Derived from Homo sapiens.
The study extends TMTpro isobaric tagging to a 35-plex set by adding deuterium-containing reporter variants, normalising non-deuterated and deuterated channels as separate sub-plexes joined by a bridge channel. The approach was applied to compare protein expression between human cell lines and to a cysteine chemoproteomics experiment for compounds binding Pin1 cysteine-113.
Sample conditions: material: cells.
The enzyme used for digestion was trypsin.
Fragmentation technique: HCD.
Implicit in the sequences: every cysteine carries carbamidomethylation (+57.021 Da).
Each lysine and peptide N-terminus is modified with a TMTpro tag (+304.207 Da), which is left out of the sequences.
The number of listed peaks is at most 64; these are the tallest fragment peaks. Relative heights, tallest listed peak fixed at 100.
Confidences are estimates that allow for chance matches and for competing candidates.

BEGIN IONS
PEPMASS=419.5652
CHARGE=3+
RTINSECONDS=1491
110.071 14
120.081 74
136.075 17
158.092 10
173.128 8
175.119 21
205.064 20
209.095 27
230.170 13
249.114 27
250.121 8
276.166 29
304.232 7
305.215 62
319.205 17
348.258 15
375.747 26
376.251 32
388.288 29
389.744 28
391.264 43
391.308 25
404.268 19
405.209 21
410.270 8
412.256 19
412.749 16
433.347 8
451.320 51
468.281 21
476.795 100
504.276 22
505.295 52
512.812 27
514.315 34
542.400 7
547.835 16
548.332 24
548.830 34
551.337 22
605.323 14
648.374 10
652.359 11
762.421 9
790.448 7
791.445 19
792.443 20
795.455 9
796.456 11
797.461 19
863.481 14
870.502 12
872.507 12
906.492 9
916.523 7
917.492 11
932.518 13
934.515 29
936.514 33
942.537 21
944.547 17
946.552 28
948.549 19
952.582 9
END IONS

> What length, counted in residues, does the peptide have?
8 residues in total.

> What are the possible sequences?
AEFTVETR
Reliability: confident

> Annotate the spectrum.
120.081 [immonium F]; 158.092 [y1-NH3]; 175.119 [y1]; 276.166 [y2]; 305.215 [tag ion]; 348.258 [a1]; 376.251 [b1]; 405.209 [y3]; 504.276 [y4]; 505.295 [b2]; 605.323 [y5]; 652.359 [b3]

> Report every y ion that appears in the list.
y1, y2, y3, y4 and y5.